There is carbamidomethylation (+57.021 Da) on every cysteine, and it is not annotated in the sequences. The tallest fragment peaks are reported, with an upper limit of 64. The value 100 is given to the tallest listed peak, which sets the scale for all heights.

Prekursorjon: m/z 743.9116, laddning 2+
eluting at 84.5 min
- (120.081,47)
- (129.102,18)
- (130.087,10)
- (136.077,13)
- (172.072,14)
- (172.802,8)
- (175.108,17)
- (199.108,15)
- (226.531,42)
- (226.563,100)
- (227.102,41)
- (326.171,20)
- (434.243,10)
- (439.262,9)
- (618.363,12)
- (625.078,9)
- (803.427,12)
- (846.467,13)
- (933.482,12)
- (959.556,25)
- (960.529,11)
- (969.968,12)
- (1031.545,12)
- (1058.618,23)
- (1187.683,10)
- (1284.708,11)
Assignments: y1-18 at 129.102, y1-17 at 130.087, a2 at 175.108, internal-PEV at 326.171, y3 at 434.243, y5 at 618.363, y7 at 846.467, y8 at 959.556, y9 at 1058.618, y10 at 1187.683, y11 at 1284.708
Match: TTPEVIVELAWTK
Confidence: 0.99
Chemical formula: C69H111N15O21 | Precursor mass error: +0.5 ppm | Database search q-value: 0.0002

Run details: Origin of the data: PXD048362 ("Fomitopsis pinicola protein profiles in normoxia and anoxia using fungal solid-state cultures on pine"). Organism(s): Fomitopsis pinicola. Digest: trypsin. Acquisition was done on Orbitrap Exploris 480.